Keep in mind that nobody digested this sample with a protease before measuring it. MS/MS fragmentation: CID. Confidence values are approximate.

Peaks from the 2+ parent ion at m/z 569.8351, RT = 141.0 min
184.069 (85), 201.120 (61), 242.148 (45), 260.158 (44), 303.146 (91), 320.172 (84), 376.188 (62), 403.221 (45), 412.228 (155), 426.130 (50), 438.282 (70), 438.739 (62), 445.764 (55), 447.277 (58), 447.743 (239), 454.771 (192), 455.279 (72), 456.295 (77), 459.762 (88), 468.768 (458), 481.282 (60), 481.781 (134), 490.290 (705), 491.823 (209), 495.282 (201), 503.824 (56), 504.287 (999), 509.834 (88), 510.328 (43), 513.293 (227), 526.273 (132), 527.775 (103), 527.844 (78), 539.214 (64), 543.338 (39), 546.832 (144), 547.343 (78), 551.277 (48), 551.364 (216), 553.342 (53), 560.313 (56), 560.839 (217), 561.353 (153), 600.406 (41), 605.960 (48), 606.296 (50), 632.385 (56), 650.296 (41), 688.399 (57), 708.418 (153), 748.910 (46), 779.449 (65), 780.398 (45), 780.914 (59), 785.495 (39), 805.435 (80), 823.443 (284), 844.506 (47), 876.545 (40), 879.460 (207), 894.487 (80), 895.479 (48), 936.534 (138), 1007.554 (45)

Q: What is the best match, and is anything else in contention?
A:
- YRKLFDLAL	confident, 99%

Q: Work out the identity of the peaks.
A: b2-NH3 = 303.146; b2 = 320.172; internal LFD = 376.188; b6-H2O++ = 403.221; b6++ = 412.228; b7-H2O++ = 459.762; b7++ = 468.768; b8-H2O++ = 495.282; b8++ = 504.287; b4-H2O = 543.338; y5-H2O = 560.313; parent-H2O++ = 560.839; b4 = 561.353; b5 = 708.418; b6-H2O = 805.435; b6 = 823.443; b7 = 936.534; b8 = 1007.554